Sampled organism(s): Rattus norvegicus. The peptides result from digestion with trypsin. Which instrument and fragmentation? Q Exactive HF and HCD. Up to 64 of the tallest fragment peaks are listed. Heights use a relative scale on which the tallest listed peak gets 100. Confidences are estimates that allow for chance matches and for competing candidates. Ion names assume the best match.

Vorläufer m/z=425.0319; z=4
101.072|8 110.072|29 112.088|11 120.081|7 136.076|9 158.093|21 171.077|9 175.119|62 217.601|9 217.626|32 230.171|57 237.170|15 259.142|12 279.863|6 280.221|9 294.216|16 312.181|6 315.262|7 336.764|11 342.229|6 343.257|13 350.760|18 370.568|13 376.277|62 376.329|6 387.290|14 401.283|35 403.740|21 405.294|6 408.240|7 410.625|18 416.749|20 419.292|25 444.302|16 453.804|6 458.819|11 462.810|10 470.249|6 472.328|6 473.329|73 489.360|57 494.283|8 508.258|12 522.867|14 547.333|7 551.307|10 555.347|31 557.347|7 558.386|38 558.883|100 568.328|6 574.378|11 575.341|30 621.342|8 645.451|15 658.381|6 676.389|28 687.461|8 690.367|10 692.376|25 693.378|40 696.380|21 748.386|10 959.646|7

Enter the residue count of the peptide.
The peptide has 9 residues.

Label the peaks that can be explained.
{"y1": 376.28, "y2": 489.36, "y4": 645.45, "b1++": 294.22, "b2++": 350.76, "b3++": 419.29, "b3+++": 279.86, "b4++": 462.81, "b6++": 555.35, "b6+++": 370.57, "y2-NH3": 472.33, "y8-NH3++": 547.33, "b4-H2O++": 453.80, "imm Q": 101.07, "imm H": 110.07, "tag ion": 230.17}

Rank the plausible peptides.
* [+229.1629]-K[+229.1629]LHSQGVLK[+229.1629] | 0.99

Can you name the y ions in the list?
y1, y2 and y4.

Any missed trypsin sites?
No cut occurred after K1, so the count is 1.

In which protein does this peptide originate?
Tubulin gamma complex component 3 (Tubgcp3, A0A8I6GLP6), residues 80 to 88.

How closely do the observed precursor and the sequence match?
A theoretical m/z of 425.0315 puts the error at +1.0 ppm.